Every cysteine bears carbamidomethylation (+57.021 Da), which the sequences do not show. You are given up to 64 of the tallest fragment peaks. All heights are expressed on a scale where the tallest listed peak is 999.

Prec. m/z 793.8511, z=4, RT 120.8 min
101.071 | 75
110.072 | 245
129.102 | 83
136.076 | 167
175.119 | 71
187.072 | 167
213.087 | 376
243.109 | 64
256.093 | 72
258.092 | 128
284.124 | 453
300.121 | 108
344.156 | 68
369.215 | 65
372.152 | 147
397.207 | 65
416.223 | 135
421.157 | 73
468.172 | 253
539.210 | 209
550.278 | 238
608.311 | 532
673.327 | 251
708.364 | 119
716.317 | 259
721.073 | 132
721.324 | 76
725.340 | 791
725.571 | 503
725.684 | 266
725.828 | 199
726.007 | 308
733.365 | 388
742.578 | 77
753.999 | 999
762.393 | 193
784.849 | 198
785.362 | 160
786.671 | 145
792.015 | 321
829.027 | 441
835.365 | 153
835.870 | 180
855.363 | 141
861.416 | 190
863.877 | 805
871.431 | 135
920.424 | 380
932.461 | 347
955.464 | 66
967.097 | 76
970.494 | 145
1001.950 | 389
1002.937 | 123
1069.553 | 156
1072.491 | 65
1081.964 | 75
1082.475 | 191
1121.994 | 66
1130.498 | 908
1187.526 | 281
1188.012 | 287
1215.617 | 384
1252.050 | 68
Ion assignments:
753.999: y20³⁺
1130.498: y20²⁺
863.877: y16²⁺
725.571: y26⁴⁺
284.124: int. PDA
1001.950: y18²⁺
920.424: y17²⁺
213.087: int. PD
1188.012: y21²⁺
716.317: y13²⁺
468.172: b5-H2O
110.072: immonium H
550.278: y10²⁺
539.210: b6-H2O
725.828: y26⁴⁺+i
784.849: y14²⁺
835.870: y15²⁺+i
187.072: b2
136.076: immonium Y
835.365: y15²⁺
855.363: y16-NH3²⁺
258.092: int. PC
300.121: int. SPD
967.097: y26³⁺
101.071: immonium Q
1081.964: y19²⁺
421.157: int. PCY
256.093: b3-H2O
175.119: y1
1252.050: y22²⁺
1121.994: y20-NH3²⁺
397.207: int. PDAL
Putative IDs: {"EGSPDALQN(deam)PCYIGTHGCDTNAACRPGPR": "moderate, 75%", "EGSPDALQ(deam)NPCYIGTHGCDTNAACRPGPR": "very low, 15%", "EGSPDALQNPCYIGTHGCDTNAACRPGPR at M+1": "very low, 10%"}
From protein: Nidogen-1 (NID1, P14543)
Protein positions: 662-690
Species: Homo sapiens
Precursor neutral mass: 3171.375 Da

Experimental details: The sample under study is from Homo sapiens. Recorded for this sample: fraction: 10. Proteolytic enzyme: trypsin. The technique used to fragment the peptides was HCD.